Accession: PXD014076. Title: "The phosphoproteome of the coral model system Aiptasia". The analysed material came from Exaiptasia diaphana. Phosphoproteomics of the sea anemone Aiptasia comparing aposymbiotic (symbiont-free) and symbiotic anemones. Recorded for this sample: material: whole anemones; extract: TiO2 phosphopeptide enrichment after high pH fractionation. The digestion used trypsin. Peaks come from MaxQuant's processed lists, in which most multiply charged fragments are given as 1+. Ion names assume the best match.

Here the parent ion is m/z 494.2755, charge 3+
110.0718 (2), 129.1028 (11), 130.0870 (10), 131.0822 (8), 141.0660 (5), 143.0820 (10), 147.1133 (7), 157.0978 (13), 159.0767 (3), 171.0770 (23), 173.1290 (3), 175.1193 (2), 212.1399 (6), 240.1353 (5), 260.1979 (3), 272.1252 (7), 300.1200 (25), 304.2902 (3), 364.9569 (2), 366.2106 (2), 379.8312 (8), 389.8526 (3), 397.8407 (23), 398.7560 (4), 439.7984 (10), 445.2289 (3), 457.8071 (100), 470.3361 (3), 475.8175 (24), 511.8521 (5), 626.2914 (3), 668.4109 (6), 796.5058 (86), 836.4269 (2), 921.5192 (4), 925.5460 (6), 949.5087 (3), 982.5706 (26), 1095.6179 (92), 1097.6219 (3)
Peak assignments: y10 1095.62 | y7 796.51 | y9 982.57 | internal-P(+15.99)GE 300.12 | internal-P(+15.99)G 171.08 | internal-VG 157.10 | y1-H2O 129.10 | internal-P(+15.99)G-CO 143.08 | y1-NH3 130.09 | a2 131.08 | y1 147.11 | y8 925.55 | b2-H2O 141.07 | b3-H2O 240.14 | y7++ 398.76 | b2 159.08 | y4 470.34 | internal-P(+15.99)GEP(+15.99)GR 626.29 | y2 260.20
Best candidate: GTVGAP(+15.99)GEP(+15.99)GRPLIK
ID confidence: 75%
Observed mass: 1479.805 Da